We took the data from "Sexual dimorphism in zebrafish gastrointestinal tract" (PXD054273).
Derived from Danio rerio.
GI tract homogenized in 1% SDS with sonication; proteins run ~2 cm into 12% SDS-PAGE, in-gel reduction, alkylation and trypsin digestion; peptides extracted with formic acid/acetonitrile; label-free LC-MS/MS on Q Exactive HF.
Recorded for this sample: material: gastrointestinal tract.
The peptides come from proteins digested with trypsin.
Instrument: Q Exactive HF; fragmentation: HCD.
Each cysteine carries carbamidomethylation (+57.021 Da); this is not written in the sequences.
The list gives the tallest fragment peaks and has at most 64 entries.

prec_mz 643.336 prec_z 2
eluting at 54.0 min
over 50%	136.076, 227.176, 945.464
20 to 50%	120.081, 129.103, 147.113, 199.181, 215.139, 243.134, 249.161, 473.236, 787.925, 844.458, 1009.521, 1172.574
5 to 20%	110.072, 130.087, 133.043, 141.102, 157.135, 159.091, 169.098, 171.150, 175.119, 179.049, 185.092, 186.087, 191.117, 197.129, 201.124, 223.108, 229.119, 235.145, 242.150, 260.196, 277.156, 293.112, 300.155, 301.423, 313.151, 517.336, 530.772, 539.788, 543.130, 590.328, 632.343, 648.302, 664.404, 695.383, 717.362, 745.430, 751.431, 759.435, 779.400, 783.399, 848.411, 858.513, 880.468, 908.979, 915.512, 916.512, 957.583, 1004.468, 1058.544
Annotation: Y immonium 136.076, a2+ 249.161, y9+ 1009.521, F immonium 120.081, y1-H2O+ 129.103, y1+ 147.113, y10+ 1172.574, y2+ 260.196, y8+ 880.468, y1-NH3+ 130.087, y7+ 751.431, b2+ 277.156, y5+ 517.336, y6+ 664.404
Best candidate: IYEESFGTVLK
Confidence: almost certain, 99%
Theoretical neutral mass: 1284.6602 Da
Cleavages seen: 8 of 10
Organism: Danio rerio
Residues whose order the peaks leave open: G7-V9